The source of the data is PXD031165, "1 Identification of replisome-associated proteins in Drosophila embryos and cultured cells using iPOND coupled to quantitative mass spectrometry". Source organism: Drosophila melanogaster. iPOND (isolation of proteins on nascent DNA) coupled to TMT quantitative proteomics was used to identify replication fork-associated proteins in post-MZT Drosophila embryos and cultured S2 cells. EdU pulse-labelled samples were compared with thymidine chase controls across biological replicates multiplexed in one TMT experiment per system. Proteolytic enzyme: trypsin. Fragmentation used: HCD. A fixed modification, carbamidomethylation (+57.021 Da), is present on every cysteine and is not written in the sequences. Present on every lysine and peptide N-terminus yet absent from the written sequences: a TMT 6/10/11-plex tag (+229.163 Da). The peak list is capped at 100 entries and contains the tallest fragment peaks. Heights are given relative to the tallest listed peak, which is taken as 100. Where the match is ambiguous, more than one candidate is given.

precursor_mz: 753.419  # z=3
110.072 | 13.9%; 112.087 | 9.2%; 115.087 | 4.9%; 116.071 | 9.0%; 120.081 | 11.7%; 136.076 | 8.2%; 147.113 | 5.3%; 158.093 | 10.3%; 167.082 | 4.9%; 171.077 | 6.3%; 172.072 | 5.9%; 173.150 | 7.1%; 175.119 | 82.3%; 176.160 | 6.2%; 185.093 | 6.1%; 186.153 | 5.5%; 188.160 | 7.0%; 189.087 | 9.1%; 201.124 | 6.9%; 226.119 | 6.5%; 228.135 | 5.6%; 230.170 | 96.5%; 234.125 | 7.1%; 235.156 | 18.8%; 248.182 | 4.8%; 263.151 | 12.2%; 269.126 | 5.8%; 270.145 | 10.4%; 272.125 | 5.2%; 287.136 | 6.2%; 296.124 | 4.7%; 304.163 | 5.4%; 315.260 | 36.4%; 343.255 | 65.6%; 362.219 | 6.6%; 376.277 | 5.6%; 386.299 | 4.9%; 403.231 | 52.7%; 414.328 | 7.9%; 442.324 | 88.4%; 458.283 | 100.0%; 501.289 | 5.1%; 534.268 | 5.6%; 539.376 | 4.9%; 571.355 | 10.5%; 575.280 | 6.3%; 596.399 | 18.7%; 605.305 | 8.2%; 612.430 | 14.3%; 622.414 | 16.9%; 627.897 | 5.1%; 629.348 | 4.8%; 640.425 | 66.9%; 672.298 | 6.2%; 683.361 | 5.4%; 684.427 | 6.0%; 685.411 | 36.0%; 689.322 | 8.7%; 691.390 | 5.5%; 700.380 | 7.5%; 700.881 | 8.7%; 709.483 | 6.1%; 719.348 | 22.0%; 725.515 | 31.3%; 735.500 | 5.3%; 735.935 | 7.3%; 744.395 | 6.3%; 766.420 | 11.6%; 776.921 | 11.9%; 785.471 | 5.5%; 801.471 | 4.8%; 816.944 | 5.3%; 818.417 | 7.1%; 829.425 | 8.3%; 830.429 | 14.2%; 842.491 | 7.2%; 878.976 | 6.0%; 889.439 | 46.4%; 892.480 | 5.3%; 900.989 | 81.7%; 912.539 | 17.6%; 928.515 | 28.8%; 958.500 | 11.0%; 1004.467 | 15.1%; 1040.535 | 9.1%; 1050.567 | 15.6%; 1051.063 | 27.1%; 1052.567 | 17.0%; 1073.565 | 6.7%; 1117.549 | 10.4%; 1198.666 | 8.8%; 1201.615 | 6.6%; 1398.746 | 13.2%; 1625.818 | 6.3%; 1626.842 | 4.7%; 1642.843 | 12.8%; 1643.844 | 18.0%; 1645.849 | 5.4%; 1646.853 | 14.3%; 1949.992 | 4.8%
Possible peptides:
1. IDPATGKIDTVNGDVER (99%)
Modified residues: only the fixed ones
Chemical formula: C91[13C]8H166N24[15N]2O33
Calculated monoisotopic mass: 2257.2320 Da
Matched intensity: 51%
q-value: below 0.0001
Order taken from the database: P3-A4, G6-K7, G13-D14
Ions assigned: y1 175.12 | y2 304.16 | y3 403.23 | y5 575.28 | y6 689.32 | y8 889.44 | y9 1004.47 | y10 1117.55 | y12^2 766.42 | y13^2 816.94 | y15^2 900.99 | y16^2 958.50 | b1 343.26 | b2 458.28 | b7^2 571.36 | b8^2 627.90 | b9^2 685.41 | b10^2 735.94 | b11^2 785.47 | b12^2 842.49 | b14^2 928.52 | y1-17 158.09 | y2-17 287.14 | y6-17 672.30 | y15-17^2 892.48 | a1 315.26 | int NG 172.07 | int TV 201.12 | int PAT 270.15 | int GDV 272.13 | int PATGK 684.43 | R-17 immonium 112.09 | intact tag 230.17